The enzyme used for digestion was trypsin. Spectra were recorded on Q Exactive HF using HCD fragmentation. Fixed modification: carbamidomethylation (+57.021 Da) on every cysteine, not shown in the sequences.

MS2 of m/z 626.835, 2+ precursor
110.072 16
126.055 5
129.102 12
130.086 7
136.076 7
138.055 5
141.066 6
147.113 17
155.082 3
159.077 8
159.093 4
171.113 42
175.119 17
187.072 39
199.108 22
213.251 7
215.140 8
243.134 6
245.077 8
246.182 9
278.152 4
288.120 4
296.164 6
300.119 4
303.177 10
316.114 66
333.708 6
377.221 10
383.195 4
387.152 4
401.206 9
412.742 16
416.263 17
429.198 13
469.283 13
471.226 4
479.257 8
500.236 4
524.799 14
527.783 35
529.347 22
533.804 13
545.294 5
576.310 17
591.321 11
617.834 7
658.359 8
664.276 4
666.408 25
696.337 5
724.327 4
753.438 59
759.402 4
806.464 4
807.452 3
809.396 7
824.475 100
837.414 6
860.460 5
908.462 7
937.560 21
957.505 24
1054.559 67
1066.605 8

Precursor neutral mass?
1251.655 Da. Working: subtract the proton mass 1.00728 from the m/z, then multiply by 2.

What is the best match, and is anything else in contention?
ADEIASHLLQR, 99%

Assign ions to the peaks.
824.475  y7
316.114  b3
753.438  y6
187.072  b2
666.408  y5
529.347  y4
937.560  y8
416.263  y3
175.119  y1
412.742  y7++
110.072  imm H
524.799  y9-H2O++
469.283  y8++
533.804  y9++
429.198  b4
591.321  y10++
303.177  y2
377.221  y6++
401.206  a4
159.077  a2
1066.605  y9
245.077  internal DE
215.140  internal EI-CO
617.834  precursor-H2O++
333.708  y5++
243.134  internal EI
837.414  b8
696.337  a7
500.236  b5
724.327  b7
806.464  y7-H2O
288.120  a3
807.452  y7-NH3

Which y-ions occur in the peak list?
y1, y2, y3, y4, y5, y6, y7, y8, y9 and y10.

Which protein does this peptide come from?
UDP-glucuronosyltransferase (ugt1a2, F1QM88), residues 223 to 233.

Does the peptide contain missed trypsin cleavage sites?
None present.